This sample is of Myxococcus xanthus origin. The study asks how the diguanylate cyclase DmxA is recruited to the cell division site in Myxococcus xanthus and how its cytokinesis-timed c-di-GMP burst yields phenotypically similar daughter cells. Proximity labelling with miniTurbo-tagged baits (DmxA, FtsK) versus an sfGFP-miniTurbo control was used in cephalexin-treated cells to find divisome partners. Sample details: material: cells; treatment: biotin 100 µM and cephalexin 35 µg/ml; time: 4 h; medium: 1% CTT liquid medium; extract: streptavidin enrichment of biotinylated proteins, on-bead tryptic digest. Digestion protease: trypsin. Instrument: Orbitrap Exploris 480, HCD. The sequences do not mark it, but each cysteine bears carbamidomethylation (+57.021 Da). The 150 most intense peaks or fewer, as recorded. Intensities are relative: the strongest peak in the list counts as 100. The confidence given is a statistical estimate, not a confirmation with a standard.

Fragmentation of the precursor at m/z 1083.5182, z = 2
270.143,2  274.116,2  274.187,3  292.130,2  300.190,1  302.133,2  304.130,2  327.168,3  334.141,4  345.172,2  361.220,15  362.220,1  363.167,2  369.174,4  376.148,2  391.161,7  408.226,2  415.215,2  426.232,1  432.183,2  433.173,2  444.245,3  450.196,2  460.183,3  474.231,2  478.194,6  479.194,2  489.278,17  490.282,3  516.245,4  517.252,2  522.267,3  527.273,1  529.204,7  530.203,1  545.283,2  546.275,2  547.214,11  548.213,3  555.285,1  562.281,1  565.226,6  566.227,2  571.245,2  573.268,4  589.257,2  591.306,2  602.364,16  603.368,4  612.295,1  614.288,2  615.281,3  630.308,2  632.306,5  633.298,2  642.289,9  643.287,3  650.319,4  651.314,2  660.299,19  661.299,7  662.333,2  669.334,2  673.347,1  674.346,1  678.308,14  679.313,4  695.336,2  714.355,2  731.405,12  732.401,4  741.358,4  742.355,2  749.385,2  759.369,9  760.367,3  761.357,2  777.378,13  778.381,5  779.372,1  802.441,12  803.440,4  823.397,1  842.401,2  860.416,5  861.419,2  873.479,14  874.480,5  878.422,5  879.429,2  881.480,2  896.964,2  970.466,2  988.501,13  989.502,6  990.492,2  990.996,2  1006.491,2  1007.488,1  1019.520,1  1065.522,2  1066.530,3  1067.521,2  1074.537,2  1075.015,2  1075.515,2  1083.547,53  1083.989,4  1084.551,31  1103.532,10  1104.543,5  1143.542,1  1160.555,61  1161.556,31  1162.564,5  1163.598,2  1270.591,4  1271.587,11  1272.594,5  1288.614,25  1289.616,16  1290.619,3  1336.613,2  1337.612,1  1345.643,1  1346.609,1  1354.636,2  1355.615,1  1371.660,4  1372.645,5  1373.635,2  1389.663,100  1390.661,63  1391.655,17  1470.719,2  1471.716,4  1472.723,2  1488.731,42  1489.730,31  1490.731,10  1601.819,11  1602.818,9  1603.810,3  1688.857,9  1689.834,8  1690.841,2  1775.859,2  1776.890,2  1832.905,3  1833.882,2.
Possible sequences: {"DAFGSSLVTQGDDAAELQSVR": "50%", "DAFGSSLVTQGDDAAEIQSVR": "50%"}
Neutral mass: 2165.022 Da
Ions assigned under the best match: [(1389.663, "y13"), (1390.661, "y13 isotope"), (1160.555, "y11"), (1488.731, "y14"), (1489.730, "y14 isotope"), (1161.556, "y11 isotope"), (1288.614, "y12"), (660.299, "b7-H2O"), (489.278, "y4"), (1391.655, "y13 2nd isotope"), (602.364, "y5"), (1289.616, "y12 isotope"), (361.220, "y3"), (678.308, "b7"), (873.479, "y8"), (777.378, "b8"), (988.501, "y9"), (731.405, "y6"), (802.441, "y7"), (547.214, "b6-H2O"), (1271.587, "y12-NH3"), (1601.819, "y15"), (1103.532, "y10"), (1490.731, "y14 2nd isotope"), (759.369, "b8-H2O"), (1602.818, "y15 isotope"), (1688.857, "y16"), (391.161, "b4"), (661.299, "b7-H2O isotope"), (565.226, "b6"), (478.194, "b5"), (989.502, "y9 isotope"), (778.381, "b8 isotope"), (860.416, "b9-H2O"), (1162.564, "y11 2nd isotope"), (874.480, "y8 isotope"), (1272.594, "y12-NH3 isotope"), (1372.645, "y13-NH3"), (1104.543, "y10 isotope"), (878.422, "b9"), (334.141, "b3"), (1471.716, "y14-NH3"), (679.313, "b7 isotope"), (650.319, "a7"), (803.440, "y7 isotope"), (1270.591, "y12-H2O"), (603.368, "y5 isotope"), (1371.660, "y13-H2O"), (1832.905, "y18"), (760.367, "b8-H2O isotope"), (274.187, "y2"), (460.183, "b5-H2O"), (490.282, "y4 isotope"), (1290.619, "y12 2nd isotope"), (1603.810, "y15 2nd isotope"), (548.213, "b6-H2O isotope"), (363.167, "a4"), (749.385, "a8"), (292.130, "int FGS"), (990.492, "y19++"), (1472.723, "y14-NH3 isotope"), (1470.719, "y14-H2O"), (1006.491, "b10"), (450.196, "a5"), (861.419, "b9-H2O isotope"), (1075.015, "parent-NH3++"), (879.429, "b9 isotope"), (990.996, "y19++ isotope"), (1075.515, "parent-NH3++ isotope"), (695.336, "y13++"), (566.227, "b6 isotope"), (479.194, "b5 isotope"), (300.190, "int SLV"), (362.220, "y3 isotope"), (1007.488, "b10 isotope")]